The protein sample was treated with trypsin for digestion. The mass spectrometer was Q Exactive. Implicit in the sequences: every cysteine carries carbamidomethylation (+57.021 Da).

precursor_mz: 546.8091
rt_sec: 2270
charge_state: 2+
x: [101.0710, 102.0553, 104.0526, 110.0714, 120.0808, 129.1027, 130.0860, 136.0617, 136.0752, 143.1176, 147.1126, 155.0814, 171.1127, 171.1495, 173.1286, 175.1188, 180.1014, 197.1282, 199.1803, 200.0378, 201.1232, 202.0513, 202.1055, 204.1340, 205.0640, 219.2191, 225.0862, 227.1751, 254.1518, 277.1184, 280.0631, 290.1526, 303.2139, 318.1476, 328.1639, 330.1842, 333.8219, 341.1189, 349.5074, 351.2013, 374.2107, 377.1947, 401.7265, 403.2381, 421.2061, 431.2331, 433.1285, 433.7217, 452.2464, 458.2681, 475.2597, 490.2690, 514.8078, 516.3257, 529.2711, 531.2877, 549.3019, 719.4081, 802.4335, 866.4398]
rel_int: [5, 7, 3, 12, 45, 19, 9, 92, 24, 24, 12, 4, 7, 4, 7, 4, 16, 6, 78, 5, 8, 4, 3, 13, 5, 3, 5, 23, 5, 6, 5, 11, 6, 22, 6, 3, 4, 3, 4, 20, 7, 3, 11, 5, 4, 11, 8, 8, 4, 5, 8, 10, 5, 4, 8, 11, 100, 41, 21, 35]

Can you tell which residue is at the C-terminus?
Lysine, K.

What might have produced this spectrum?
LLM[+15.9949]GIPTFGK (secure, 99%)

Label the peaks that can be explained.
y5 (549.3019), a2 (199.1803), immonium F (120.0808), y7 (719.4081), y8 (866.4398), internal-GI-CO (143.1176), b2 (227.1751), internal-LM[+15.9949]G (318.1476), y3 (351.2013), y1-H2O (129.1027), y2 (204.1340), y1 (147.1126), y8-CH4SO^2 (401.7265), y5-H2O (531.2877), b4 (431.2331), y9^2 (490.2690), y1-NH3 (130.0860), y8^2 (433.7217), internal-GI (171.1127), b3 (374.2107), a4 (403.2381), internal-M[+15.9949]G (205.0640), y9-CH4SO^2 (458.2681), precursor-CH4SO^2 (514.8078), y4 (452.2464), immonium M (104.0526)

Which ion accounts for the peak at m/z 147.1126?
The ion y1 gives the peak at m/z 147.1126; it corresponds to the last residue (K), charge 1+.

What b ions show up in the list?
b2, b3 and b4.

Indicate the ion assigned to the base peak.
m/z 549.3019 is identified as y5, representing the last 5 residues (PTFGK), charge 1+.